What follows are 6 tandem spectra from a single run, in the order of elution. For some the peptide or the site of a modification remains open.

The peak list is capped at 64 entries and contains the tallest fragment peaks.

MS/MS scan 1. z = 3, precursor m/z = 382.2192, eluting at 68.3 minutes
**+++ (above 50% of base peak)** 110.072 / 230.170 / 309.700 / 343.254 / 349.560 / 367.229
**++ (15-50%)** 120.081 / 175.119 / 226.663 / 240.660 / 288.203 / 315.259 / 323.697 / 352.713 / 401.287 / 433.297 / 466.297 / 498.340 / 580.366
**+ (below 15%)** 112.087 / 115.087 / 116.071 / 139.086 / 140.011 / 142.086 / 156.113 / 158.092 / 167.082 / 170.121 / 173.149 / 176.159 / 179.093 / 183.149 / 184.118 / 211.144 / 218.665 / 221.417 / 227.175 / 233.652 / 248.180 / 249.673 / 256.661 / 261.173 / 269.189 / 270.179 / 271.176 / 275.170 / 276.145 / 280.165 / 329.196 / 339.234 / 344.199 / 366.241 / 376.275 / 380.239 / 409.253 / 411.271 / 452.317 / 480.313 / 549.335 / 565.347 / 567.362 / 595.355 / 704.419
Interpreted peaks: y1 = 175.119; y2 = 288.203; y3 = 401.287; y4 = 498.340; y4++ = 249.673; b1 = 343.254; b2 = 480.313; b2++ = 240.660; y1-NH3 = 158.092; y2-NH3 = 271.176; y5-H3PO4 = 567.362; y6-H3PO4 = 704.419; y6-H3PO4++ = 352.713; b3-H3PO4 = 549.335; b3-H3PO4++ = 275.170; b4-H3PO4++ = 323.697; b5-H3PO4++ = 380.239; a1 = 315.259; a2 = 452.317; parent-H3PO4+++ = 349.560; int PI-CO = 183.149; int PI = 211.144; int II = 227.175; immonium H = 110.072; immonium R-NH3 = 112.087; whole tag = 230.170
Candidates, best first:
1. (+229.16)-IHS(+79.97)PIIR (strong)
Theoretical neutral mass: 1143.6368 Da
Protein: Bromodomain-containing protein 4 (Brd4, Q9ESU6)
Taxon: Mus musculus
Residues whose order the peaks leave open: none

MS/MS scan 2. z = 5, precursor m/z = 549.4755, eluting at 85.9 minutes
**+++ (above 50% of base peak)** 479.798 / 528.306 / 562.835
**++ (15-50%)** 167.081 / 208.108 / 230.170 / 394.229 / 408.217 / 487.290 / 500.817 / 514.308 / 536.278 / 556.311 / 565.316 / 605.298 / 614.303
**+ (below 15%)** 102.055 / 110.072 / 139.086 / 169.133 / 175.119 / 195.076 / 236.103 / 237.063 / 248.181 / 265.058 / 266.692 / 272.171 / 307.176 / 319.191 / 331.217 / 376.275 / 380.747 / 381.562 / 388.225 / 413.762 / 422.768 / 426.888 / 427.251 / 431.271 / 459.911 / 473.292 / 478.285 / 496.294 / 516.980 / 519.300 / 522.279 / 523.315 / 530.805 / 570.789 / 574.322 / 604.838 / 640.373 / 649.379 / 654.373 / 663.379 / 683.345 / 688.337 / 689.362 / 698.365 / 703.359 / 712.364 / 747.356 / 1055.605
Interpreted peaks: nothing assigned
Candidates, best first: not identified

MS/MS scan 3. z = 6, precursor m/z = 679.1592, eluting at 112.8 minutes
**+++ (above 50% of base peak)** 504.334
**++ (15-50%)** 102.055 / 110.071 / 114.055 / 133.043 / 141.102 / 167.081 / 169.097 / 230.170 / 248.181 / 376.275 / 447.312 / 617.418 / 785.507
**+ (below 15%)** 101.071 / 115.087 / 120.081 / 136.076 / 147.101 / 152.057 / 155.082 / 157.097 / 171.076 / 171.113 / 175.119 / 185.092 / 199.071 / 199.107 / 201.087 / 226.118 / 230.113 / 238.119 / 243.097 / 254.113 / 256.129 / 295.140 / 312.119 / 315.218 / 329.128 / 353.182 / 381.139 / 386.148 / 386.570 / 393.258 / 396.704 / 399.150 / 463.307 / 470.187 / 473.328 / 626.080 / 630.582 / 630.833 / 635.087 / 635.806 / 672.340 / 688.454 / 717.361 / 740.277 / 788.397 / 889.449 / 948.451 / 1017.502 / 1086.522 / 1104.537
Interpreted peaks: nothing assigned
Candidates, best first: no reliable match

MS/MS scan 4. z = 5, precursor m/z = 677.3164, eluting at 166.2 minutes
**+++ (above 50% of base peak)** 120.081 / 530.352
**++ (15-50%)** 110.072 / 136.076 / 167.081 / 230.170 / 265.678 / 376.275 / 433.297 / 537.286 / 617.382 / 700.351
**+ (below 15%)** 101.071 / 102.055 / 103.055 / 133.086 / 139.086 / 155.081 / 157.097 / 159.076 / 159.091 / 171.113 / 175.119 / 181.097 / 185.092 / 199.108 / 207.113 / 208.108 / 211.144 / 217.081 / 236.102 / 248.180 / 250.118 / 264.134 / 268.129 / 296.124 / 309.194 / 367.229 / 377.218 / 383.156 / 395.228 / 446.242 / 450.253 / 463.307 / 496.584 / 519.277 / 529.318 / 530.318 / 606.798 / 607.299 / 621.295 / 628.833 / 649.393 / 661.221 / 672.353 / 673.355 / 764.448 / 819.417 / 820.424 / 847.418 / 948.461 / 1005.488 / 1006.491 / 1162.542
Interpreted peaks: nothing assigned
Candidates, best first: not identified

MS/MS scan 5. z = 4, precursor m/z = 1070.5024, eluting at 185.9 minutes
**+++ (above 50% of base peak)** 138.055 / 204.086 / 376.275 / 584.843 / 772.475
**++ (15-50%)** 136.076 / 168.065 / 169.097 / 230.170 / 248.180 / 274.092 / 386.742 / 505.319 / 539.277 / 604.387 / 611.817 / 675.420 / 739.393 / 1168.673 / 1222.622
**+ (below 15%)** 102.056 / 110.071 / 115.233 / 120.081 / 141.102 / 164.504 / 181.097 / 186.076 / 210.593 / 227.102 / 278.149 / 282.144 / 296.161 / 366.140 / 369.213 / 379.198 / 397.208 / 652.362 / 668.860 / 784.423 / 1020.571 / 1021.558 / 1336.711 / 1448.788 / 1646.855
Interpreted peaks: y1 = 376.275; b4 = 652.362; b5 = 739.393; b11 = 1336.711; b11++ = 668.860; immonium E = 102.056; immonium Y = 136.076; whole tag = 230.170
Candidates, best first:
1. (+229.16)-TGYTSRGSPLSPQSSIDSELSTSELEDDSIS(+79.97)M(+15.99)GYK(+229.16) (very weak)
2. (+229.16)-TGYTSRGSPLSPQSSIDSELSTSELEDDS(+79.97)ISM(+15.99)GYK(+229.16) (very weak)
3. (+229.16)-TGYTSRGSPLSPQSSIDSELSTSELEDDSISM(+15.99)GY(+79.97)K(+229.16) (very weak)
4. (+229.16)-TGYTSRGSPLSPQSSIDS(+79.97)ELSTSELEDDSISM(+15.99)GYK(+229.16) (very weak)
Positional isomers that this scan does not fully resolve.

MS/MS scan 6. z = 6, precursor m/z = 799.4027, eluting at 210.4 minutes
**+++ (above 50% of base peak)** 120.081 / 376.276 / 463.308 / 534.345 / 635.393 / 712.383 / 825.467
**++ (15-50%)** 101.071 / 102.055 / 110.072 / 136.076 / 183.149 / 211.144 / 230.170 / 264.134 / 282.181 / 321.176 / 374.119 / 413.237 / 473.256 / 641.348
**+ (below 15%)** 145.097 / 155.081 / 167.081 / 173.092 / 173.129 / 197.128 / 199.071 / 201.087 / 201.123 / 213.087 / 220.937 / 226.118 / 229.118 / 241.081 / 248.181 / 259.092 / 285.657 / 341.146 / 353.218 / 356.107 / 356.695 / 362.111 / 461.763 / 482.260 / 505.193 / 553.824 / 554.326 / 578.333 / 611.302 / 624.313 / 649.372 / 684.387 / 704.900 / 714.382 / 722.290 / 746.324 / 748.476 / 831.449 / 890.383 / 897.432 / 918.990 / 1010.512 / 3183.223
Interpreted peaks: nothing assigned
Candidates, best first: not identified

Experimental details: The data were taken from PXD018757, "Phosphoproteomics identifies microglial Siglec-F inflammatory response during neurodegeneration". The material is from Mus musculus. Recorded for this sample: method: TMT labelled, phosphopeptide enrichment, LC-MS/MS. Digestion protease: trypsin. Fragmentation by HCD.